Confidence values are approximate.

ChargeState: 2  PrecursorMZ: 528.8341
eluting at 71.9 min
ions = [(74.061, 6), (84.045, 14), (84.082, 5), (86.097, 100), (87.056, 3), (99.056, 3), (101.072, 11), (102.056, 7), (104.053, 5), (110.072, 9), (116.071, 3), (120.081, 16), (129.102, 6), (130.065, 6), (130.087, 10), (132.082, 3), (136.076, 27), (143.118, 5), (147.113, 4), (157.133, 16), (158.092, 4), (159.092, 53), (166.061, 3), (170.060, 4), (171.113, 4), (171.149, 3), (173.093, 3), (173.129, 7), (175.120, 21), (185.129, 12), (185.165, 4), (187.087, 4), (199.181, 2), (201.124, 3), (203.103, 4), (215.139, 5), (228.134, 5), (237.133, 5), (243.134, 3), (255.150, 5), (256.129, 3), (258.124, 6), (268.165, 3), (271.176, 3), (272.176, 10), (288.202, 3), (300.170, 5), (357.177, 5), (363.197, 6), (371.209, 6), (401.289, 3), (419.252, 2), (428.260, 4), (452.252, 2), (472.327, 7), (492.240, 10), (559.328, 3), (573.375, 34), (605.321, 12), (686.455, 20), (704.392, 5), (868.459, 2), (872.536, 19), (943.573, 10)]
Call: IAWLTALIR
Match probability: 0.99
Formula: C51H85N13O11 | Theoretical neutral mass: 1055.6492 Da | Matched intensity: 59% | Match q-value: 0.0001 | Observed mass: 1055.654 Da | Residues whose order the peaks leave open: none
Ions assigned: {"74.06": "immonium T", "86.10": "immonium L/I", "157.13": "a2", "158.09": "y1-17", "159.09": "immonium W", "173.09": "internal TA", "175.12": "y1", "185.13": "b2", "215.14": "internal LT", "258.12": "internal AW", "271.18": "y2-17", "272.18": "internal WL-28", "288.20": "y2", "300.17": "internal WL", "371.21": "b3", "401.29": "y3", "428.26": "y7-17^2", "472.33": "y4", "573.38": "y5", "686.46": "y6", "872.54": "y7", "943.57": "y8"}

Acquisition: Enzyme used for proteolysis: trypsin. The fragmentation method was HCD.